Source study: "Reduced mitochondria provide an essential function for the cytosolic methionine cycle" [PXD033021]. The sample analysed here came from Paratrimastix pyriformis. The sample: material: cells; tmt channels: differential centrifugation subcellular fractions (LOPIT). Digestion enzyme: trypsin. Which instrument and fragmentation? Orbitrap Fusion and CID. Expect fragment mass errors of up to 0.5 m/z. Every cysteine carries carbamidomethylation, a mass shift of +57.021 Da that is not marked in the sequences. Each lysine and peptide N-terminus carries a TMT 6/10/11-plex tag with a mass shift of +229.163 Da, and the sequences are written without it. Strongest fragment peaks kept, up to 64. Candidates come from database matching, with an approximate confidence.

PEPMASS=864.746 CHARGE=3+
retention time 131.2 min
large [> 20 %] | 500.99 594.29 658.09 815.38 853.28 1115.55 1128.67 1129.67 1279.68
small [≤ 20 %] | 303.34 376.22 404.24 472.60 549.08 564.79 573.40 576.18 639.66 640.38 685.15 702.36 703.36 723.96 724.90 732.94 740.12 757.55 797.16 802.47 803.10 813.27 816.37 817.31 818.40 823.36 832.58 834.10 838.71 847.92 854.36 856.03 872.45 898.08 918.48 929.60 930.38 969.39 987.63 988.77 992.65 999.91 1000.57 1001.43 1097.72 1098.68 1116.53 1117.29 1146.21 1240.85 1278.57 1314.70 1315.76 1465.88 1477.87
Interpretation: TLEELNAQWYQDDYW(+3.99)TQR (prob. 0.90)
PTMs: oxidation to kynurenine on W15
Formula: C113[13C]4H167N28[15N]O38
Calculated mass: 2591.2131 Da
Explained intensity: 62%
Cleavages seen: 12 of 17
Protein: Trehalase (PAPYR_6111, A0ABQ8UFV5)
Residues: 1023-1040
Organism: Paratrimastix pyriformis
Identified fragments:
404.24,y3
500.99,b7(2+)
564.79,b8(2+)
573.40,b3
594.29,y4
639.66,y9(2+)
658.09,b9(2+)
702.36,b4
723.96,y10-H2O(2+)
732.94,y10(2+)
797.16,y11(2+)
815.38,b5
823.36,y12-H2O(2+)
832.58,y12(2+)
872.45,y6
918.48,b13(2+)
929.60,b6
969.39,y7-H2O
999.91,b14(2+)
1000.57,b7
1001.43,y15-H2O(2+)
1115.55,y8
1116.53,y8 13C
1128.67,b8
1129.67,b8 13C
1278.57,y9
1314.70,b9
1315.76,b9 13C
1477.87,b10